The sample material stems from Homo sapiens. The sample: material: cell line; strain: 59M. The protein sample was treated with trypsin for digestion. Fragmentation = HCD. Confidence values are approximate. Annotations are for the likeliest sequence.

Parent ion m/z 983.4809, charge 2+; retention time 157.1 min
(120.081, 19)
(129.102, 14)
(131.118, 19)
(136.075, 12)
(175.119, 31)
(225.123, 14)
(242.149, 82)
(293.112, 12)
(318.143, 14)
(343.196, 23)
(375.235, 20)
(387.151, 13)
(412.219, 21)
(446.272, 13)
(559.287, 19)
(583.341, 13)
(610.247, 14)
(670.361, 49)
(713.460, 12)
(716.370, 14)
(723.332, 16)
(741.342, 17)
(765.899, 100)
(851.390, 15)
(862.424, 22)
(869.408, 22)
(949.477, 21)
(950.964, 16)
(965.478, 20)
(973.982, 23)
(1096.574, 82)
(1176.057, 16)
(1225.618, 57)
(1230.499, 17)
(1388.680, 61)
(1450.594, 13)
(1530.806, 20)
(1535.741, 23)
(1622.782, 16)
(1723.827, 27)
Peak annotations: 175.12 -> y1 +R | 375.24 -> y3 +SL | 446.27 -> y4 +A | 670.36 -> y6 +SH | 1096.57 -> y10 | 1225.62 -> y11 +E | 1388.68 -> y12 +Y | 1535.74 -> y13 +F | 1622.78 -> y14 +S | 1723.83 -> y15 +T | 862.42 -> y15++ | 242.15 -> b2 +IQ | 343.20 -> b3 +T | 869.41 -> b7 | 225.12 -> b2-NH3 | 412.22 -> b4-H2O | 559.29 -> b5-H2O | 723.33 -> b6-NH3 | 851.39 -> b7-H2O | 973.98 -> parent-H2O++ | 293.11 -> internal YE | 120.08 -> imm(F) | 136.08 -> imm(Y)
ID: IQTSFYELPTDSHASLR isolated at M+1
Estimated confidence: probable
Close rivals: none in contention
PTMs: none; Share of listed intensity explained: 66%; Backbone bonds with an ion: 10 of 16; Protein match: Transportin-3 (TNPO3, Q9Y5L0); Protein's organism: Homo sapiens; Residues the ladder does not order: I1-Q2, L8-D11, S12-H13, S15-L16